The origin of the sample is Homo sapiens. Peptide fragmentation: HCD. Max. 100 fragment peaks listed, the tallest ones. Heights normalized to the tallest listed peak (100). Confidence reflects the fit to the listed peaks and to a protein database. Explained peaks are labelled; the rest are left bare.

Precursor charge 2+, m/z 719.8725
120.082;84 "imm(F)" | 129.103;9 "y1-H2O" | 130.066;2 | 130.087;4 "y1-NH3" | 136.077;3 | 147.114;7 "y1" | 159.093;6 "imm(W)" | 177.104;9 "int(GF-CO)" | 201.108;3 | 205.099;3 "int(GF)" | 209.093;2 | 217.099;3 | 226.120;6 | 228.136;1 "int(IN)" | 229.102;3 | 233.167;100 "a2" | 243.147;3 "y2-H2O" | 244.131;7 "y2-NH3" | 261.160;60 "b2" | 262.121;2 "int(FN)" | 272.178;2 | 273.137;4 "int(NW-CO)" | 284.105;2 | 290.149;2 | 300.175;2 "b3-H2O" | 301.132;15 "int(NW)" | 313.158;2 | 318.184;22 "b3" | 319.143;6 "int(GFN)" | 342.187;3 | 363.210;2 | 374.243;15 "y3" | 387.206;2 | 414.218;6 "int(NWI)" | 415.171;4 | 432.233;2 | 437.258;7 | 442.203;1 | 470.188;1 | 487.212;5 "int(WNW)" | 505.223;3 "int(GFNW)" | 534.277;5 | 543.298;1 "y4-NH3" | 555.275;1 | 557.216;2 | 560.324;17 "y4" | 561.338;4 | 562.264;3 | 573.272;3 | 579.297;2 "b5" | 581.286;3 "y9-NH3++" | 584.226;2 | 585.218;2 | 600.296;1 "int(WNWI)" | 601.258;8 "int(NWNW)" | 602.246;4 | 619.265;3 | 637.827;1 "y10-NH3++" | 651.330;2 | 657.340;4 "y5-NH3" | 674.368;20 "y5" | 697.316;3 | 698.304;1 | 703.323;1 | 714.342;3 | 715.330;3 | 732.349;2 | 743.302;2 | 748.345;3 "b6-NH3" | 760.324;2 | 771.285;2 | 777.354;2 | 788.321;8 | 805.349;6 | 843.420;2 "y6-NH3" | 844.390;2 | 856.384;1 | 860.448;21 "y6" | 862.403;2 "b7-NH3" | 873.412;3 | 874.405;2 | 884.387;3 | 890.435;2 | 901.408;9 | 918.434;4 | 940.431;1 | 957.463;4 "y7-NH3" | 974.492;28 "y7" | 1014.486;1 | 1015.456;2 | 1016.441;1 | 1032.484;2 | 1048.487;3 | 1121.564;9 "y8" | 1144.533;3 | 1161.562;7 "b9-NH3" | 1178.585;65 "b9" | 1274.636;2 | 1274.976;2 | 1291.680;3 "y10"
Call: FLGFNWNWINK
Confidence: confident, 99%
Cleavages seen: 10 of 10; Species: Homo sapiens; Measured neutral mass: 1437.730 Da; Order not shown by the fragments: none